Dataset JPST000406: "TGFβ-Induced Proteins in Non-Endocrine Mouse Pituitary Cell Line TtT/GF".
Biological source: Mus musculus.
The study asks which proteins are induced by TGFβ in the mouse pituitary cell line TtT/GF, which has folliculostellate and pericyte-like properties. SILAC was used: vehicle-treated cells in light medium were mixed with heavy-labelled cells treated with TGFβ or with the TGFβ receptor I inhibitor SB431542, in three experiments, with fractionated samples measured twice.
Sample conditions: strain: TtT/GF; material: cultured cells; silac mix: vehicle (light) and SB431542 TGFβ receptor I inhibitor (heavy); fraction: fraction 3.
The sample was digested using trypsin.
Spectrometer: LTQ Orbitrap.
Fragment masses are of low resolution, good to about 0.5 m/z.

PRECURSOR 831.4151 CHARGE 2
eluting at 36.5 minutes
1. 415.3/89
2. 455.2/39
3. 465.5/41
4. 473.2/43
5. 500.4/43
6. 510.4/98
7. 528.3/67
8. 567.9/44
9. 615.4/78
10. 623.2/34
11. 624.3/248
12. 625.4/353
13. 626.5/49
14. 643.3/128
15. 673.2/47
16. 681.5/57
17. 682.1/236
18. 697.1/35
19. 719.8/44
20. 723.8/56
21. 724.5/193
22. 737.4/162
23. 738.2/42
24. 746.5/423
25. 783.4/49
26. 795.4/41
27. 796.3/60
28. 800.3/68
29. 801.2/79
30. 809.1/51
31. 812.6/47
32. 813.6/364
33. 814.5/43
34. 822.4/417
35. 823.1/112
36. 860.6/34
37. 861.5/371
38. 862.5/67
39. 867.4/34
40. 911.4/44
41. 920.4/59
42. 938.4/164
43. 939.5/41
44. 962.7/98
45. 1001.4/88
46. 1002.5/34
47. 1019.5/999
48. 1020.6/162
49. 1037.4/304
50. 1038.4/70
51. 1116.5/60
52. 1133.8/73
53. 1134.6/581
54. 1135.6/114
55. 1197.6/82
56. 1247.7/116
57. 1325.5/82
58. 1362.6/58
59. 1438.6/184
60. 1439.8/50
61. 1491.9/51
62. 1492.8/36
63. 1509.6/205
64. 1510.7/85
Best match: AVEDIDGTHVC(cam)QLAK(+6), 0.99
Modified residues: carbamidomethylation on C11 and a heavy SILAC label on K15 | Formula: C63[13C]6H114N20O25S | Calculated mass: 1660.8186 Da | Mass error: -1.8 ppm | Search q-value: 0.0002 | Residues the ladder does not order: A1-V2
Assignments:
415.3,b4
465.5,y4
500.4,a5
510.4,b5-H2O or y9²⁺
528.3,b5
567.9,y10²⁺
615.4,a6
624.3,y11²⁺
625.4,y5
626.5,y5 M+1
643.3,b6
682.1,y12²⁺
724.5,y6
737.4,y13-H2O²⁺
746.5,y13²⁺
783.4,b8-H2O
822.4,parent-H2O²⁺
861.5,y7
862.5,y7 M+1
920.4,b9-H2O
938.4,b9
939.5,b9 M+1
962.7,y8
1019.5,y9
1020.6,y9 M+1
1037.4,b10
1038.4,b10 M+1
1116.5,y10-H2O
1134.6,y10
1135.6,y10 M+1
1197.6,b11
1247.7,y11
1325.5,b12
1362.6,y12
1438.6,b13
1509.6,b14
1510.7,b14 M+1